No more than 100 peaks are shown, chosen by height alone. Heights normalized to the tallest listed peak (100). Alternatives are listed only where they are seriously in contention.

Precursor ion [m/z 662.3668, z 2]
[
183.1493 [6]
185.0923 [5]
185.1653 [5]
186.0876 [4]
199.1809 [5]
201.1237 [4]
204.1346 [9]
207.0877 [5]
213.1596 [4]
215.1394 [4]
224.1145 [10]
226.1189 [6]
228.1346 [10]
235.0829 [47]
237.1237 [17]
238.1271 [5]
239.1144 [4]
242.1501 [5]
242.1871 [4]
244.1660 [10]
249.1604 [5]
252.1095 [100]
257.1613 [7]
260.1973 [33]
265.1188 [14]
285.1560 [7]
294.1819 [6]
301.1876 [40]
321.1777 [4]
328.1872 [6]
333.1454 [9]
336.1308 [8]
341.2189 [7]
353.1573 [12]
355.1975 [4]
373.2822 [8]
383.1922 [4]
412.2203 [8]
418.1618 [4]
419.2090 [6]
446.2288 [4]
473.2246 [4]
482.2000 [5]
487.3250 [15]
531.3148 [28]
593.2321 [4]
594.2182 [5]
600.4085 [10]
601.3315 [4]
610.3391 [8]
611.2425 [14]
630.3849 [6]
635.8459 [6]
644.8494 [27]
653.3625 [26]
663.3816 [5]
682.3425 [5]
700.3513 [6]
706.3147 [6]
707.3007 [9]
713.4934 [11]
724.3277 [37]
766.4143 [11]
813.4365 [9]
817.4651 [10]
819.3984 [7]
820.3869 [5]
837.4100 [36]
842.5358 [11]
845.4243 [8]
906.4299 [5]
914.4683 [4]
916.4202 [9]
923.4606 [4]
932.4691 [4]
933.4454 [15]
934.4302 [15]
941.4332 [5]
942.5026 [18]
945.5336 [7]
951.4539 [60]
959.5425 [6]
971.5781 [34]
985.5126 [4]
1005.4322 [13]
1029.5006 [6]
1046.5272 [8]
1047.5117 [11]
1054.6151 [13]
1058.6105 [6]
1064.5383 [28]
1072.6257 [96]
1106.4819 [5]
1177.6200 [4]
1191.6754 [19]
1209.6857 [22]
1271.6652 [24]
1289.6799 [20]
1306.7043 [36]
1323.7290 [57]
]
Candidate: NHTEELLNILK (prob. 0.99)
Modifications: none; Chemical formula: C58H98N16O19; Share of listed intensity explained: 62%; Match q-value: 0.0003; Taxon: Saccharomyces cerevisiae; Measured neutral mass: 1322.719 Da; Cleavage: one end was not made by the enzyme; Residues the ladder does not order: none
Peak annotations: 224.1145 -> a2 | 228.1346 -> internal LN | 235.0829 -> b2-NH3 | 239.1144 -> internal HT | 242.1871 -> y2-H2O | 252.1095 -> b2 | 260.1973 -> y2 | 336.1308 -> b3-NH3 | 341.2189 -> internal LLN | 353.1573 -> b3 | 373.2822 -> y3 | 419.2090 -> b7 2+ | 473.2246 -> internal TEEL | 482.2000 -> b4 | 487.3250 -> y4 | 593.2321 -> b5-H2O | 594.2182 -> b5-NH3 | 600.4085 -> y5 | 611.2425 -> b5 | 653.3625 -> parent-H2O 2+ | 706.3147 -> b6-H2O | 707.3007 -> b6-NH3 | 713.4934 -> y6 | 724.3277 -> b6 | 819.3984 -> b7-H2O | 820.3869 -> b7-NH3 | 837.4100 -> b7 | 842.5358 -> y7 | 923.4606 -> a8 | 933.4454 -> b8-H2O | 934.4302 -> b8-NH3 | 951.4539 -> b8 | 971.5781 -> y8 | 1046.5272 -> b9-H2O | 1047.5117 -> b9-NH3 | 1054.6151 -> y9-H2O | 1064.5383 -> b9 | 1072.6257 -> y9 | 1177.6200 -> b10 | 1191.6754 -> y10-H2O | 1209.6857 -> y10 | 1323.7290 -> parent

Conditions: The sample under study is from Saccharomyces cerevisiae. Sample conditions: material: affinity pull-down eluate. Peptides were generated by digestion with trypsin. The instrument was Orbitrap Fusion Lumos. These are deconvoluted peaks, so an ion of higher charge, the precursor included, can appear at its 1+ m/z.